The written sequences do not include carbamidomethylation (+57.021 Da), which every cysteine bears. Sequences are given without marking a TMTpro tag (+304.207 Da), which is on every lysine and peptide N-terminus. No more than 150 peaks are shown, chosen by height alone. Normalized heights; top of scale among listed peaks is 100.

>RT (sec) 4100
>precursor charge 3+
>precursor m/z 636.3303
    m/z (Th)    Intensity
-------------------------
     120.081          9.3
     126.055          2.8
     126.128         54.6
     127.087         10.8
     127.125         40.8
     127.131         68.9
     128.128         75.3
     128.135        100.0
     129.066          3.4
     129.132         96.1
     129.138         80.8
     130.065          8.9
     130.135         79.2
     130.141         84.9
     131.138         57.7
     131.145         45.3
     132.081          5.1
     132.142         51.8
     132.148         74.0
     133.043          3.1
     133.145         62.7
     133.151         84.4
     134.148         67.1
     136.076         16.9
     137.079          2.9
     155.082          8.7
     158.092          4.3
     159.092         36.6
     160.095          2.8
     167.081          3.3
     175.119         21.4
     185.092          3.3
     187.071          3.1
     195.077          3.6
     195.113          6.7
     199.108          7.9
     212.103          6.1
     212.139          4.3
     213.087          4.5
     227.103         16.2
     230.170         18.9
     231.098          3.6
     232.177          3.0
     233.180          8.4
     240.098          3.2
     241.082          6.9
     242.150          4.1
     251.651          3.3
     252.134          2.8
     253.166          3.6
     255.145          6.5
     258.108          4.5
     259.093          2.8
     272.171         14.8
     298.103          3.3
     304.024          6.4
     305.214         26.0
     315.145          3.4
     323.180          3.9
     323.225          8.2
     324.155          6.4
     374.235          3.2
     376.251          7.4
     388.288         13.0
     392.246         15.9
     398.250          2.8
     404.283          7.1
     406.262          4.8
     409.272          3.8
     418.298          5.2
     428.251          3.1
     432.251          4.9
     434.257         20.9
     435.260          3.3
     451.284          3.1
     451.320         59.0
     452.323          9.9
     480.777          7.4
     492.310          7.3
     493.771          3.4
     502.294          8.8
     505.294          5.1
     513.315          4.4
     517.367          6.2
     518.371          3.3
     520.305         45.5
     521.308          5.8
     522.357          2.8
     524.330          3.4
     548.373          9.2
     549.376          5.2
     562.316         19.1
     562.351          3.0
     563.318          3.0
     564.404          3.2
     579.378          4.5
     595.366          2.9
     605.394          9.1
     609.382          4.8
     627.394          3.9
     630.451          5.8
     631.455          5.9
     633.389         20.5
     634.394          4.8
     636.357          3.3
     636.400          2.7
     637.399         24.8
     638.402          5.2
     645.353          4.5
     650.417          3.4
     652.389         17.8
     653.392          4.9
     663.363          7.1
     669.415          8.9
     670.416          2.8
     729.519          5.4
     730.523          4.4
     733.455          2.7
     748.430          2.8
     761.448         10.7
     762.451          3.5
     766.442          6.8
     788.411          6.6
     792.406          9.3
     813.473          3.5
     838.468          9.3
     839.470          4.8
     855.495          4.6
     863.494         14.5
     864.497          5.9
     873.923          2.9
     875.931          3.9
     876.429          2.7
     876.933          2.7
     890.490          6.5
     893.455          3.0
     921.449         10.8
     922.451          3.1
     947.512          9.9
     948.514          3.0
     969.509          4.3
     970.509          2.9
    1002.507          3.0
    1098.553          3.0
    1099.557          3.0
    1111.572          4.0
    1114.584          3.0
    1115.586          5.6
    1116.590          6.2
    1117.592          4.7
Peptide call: EQTEEMWGALRPR, 99%
Error: -0.1 ppm
Bonds covered: 9 of 12
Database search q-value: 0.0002
Source protein: Di-N-acetylchitobiase (Ctbs, Q01460)
Organism: Rattus norvegicus
Peaks accounted for:
126.128 → reporter
127.125 → reporter
127.131 → reporter
128.128 → reporter
128.135 → reporter
129.132 → reporter
129.138 → reporter
130.135 → reporter
130.141 → reporter
131.138 → reporter
131.145 → reporter
132.142 → reporter
132.148 → reporter
133.145 → reporter
133.151 → reporter
134.148 → reporter
158.092 → y1-NH3
159.092 → imm. W
160.095 → imm. W+i
175.119 → y1
242.150 → internal GAL
255.145 → y2-NH3
272.171 → y2
305.214 → tag ion
315.145 → internal WGA
398.250 → internal GALR
406.262 → a1
428.251 → y7^2
434.257 → b1
435.260 → b1+i
493.771 → y8^2
524.330 → y4-NH3
562.316 → b2
563.318 → b2+i
595.366 → y5-NH3
645.353 → b3-H2O
652.389 → y6-NH3
653.392 → y6-NH3+i
663.363 → b3
669.415 → y6
670.416 → y6+i
792.406 → b4
838.468 → y7-NH3
839.470 → y7-NH3+i
855.495 → y7
893.455 → a5
921.449 → b5
922.451 → b5+i
969.509 → y8-NH3
970.509 → y8-NH3+i
1098.553 → y9-NH3
1099.557 → y9-NH3+i
1115.586 → y9
1116.590 → y9+i
1117.592 → y9+2i
Probable co-eluting peptide: SQLQEGPPEWK, 3+, precursor 636.36. Ions: y1 451.320, b2 520.305, b3 633.389, y2 637.399, b4 761.448, y3 766.442, y4 863.494, b5 890.490, b6 947.512

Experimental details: The sample was sourced from Rattus norvegicus. Protease for the digest: trypsin. The fragmentation method was HCD, and the measurements were made on Q Exactive HF.